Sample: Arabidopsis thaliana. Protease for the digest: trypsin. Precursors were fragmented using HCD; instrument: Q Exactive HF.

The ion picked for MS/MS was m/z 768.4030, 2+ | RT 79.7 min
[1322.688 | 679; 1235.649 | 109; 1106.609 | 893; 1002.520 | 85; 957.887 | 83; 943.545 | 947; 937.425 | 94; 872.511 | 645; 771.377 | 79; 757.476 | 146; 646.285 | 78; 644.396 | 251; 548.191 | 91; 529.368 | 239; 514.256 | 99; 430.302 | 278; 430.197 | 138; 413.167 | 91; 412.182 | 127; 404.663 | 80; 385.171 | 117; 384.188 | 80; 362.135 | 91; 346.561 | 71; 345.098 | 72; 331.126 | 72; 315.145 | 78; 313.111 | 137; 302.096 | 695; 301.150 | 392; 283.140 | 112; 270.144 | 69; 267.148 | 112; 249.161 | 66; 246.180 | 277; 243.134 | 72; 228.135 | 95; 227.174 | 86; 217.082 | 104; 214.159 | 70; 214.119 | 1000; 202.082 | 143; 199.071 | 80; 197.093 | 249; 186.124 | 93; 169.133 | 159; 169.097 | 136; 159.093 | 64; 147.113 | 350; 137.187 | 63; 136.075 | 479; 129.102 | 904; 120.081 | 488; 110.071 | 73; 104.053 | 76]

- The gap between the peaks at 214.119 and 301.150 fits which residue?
  The interval measures 87.031 and matches serine (S), residue mass 87.032.

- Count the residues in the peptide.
  Residue count: 14.

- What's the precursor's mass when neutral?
  Computed: 1534.791 Da. Method: (m/z − 1.00728) × 2.

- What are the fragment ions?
  147.113 y1 +K, 246.180 y2 +V, 430.302 y4 +AI, 529.368 y5 +V, 644.396 y6 +D, 757.476 y7 +L, 872.511 y8 +D, 943.545 y9 +A, 1106.609 y10 +Y, 1235.649 y11 +E, 1322.688 y12 +S, 214.119 b2 +VN, 301.150 b3 +S, 430.197 b4 +E, 129.102 y1-18, 197.093 b2-17, 283.140 b3-18, 412.182 b4-18, 413.167 b4-17, 646.285 b6-18, 186.124 a2, 199.071 int. SE-18, 202.082 int. NS, 217.082 int. SE, 313.111 int. NSE-18, 331.126 int. NSE, 136.075 immonium Y

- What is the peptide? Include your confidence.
  VNSEYADLDVAIVK
Confidence: 0.99